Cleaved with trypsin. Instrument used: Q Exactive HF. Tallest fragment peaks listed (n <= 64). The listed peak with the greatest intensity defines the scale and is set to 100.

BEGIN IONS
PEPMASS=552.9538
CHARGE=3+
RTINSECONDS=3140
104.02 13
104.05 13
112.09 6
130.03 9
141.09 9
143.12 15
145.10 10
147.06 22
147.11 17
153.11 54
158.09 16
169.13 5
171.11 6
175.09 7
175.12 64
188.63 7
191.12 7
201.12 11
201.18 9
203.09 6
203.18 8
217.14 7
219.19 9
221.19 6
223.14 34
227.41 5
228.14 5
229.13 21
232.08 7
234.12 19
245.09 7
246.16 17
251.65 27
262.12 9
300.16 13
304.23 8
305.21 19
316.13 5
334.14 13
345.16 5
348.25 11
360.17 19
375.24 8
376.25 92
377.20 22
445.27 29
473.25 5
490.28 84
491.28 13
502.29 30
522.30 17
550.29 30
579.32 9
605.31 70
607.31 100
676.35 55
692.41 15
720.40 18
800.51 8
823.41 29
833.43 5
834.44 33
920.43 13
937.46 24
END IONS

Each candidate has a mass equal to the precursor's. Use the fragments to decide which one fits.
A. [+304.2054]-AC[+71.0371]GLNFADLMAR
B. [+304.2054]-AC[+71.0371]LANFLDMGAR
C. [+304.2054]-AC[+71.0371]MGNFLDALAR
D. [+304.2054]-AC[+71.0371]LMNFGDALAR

Answer: A
Matched b and y fragment ions: 13 for A, 4 for B, 4 for C and 4 for D.

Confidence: very likely, 90%
Identified fragments:
y1: 175.12
y2: 246.16
y3: 377.20
y4: 490.28
y5: 605.31
y6: 676.35
y7: 823.41
y8: 937.46
b1: 376.25
b2: 550.29
b3: 607.31
b4: 720.40
b5: 834.44
y1-17: 158.09
y2-17: 229.13
y3-17: 360.17
y4-17: 473.25
y8-17: 920.43
a1: 348.25
a2: 522.30
a3: 579.32
a4: 692.41
int(GL-28): 143.12
int(GL): 171.11
int(MA-28): 175.09
int(MA): 203.09
int(LN): 228.14
int(C[+71.0371]G): 232.08
int(NF-28): 234.12
int(NF): 262.12
int(ADL): 300.16
int(FAD): 334.14
int(C[+71.0371]GL): 345.16
immonium M: 104.05
immonium R-17: 112.09